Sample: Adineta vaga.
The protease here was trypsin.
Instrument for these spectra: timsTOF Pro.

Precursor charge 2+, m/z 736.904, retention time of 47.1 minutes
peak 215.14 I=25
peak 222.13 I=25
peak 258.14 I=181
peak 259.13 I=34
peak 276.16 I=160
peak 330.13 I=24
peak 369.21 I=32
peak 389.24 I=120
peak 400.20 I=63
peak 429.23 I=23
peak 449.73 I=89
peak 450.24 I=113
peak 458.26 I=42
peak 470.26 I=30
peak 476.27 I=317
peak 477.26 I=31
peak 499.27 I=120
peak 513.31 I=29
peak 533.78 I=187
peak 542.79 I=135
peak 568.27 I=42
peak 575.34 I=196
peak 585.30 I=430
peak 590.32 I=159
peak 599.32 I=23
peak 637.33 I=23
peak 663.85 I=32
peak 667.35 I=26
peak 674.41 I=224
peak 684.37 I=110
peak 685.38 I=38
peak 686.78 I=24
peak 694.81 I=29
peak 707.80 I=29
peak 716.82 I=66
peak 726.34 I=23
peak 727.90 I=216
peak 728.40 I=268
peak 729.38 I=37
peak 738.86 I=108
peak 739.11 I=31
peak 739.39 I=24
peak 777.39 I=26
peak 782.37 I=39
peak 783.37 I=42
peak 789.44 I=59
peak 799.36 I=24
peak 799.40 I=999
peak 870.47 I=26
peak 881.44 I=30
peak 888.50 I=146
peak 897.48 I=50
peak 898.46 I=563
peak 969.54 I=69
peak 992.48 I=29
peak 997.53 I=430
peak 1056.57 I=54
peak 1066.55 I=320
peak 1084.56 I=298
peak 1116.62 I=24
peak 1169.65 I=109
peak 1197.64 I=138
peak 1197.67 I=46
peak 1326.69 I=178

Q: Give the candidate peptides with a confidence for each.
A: RAEIDVDVVSIEK, 99%

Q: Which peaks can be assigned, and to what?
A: y2-18 258.14 | y2-17 259.13 | y2 276.16 | int DVD 330.13 | y3 389.24 | b7(2+) 400.20 | int VSIE 429.23 | b8(2+) 449.73 | y4-18 458.26 | y4 476.27 | b9(2+) 499.27 | b10-18(2+) 533.78 | b10(2+) 542.79 | b5-17 568.27 | y5 575.34 | b5 585.30 | b11-18(2+) 590.32 | b11(2+) 599.32 | b12(2+) 663.85 | b6-17 667.35 | y6 674.41 | b6 684.37 | p-18(2+) 727.90 | p-17(2+) 728.40 | b7-17 782.37 | y7 789.44 | b7 799.40 | a8 870.47 | b8-17 881.44 | y8 888.50 | b8 898.46 | a9 969.54 | b9 997.53 | a10 1056.57 | b10-18 1066.55 | b10 1084.56 | y10 1116.62 | a11 1169.65 | b11 1197.64 | b12 1326.69

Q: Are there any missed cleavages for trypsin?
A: No cut occurred after R1, so the count is 1.